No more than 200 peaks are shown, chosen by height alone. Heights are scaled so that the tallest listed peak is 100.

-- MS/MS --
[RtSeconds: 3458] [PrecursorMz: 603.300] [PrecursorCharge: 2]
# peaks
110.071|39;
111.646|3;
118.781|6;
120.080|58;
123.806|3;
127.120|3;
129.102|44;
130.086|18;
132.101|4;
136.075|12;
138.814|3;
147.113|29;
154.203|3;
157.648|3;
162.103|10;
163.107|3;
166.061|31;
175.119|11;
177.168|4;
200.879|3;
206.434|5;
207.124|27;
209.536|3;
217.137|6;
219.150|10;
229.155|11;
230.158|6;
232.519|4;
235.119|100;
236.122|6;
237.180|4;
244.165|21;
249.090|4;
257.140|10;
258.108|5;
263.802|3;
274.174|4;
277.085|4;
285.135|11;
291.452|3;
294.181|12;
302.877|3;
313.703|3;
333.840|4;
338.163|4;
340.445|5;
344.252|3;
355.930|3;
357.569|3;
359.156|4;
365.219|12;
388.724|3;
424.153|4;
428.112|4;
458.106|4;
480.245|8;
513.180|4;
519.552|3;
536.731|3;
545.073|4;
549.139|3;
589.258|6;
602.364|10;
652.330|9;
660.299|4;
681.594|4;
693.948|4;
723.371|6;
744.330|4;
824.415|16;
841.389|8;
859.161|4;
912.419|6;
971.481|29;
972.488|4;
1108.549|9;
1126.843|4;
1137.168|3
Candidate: PHFTATADAFK [secure]
Modifications: none
Formula: C56H80N14O16
Calculated mass: 1204.5877 Da
Source protein: Protein disulfide-isomerase A5 (PDIA5, Q14554)
Location: 434-444
Protein's organism: Homo sapiens
Precursor neutral mass: 1204.585 Da
Assigned peaks:
147.113,y1
294.181,y2
365.219,y3
480.245,y4
652.330,y6
723.371,y7
824.415,y8
971.481,y9
1108.549,y10
235.119,b2
841.389,b8
912.419,b9
129.102,y1-18
130.086,y1-17
207.124,a2
257.140,HF-28 internal
258.108,ADA internal
285.135,HF internal
359.156,ATAD internal
110.071,immonium H
120.080,immonium F
236.122,b2 13C
972.488,y9 13C

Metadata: Origin (species): Homo sapiens. Experimental condition: clinical group: histologically normal; time: adult; material: liver; extract: basic reversed-phase peptide fractionation; method: basic reversed-phase fractionation, LTQ Orbitrap Elite; fraction: 03. The data were collected using HCD fragmentation.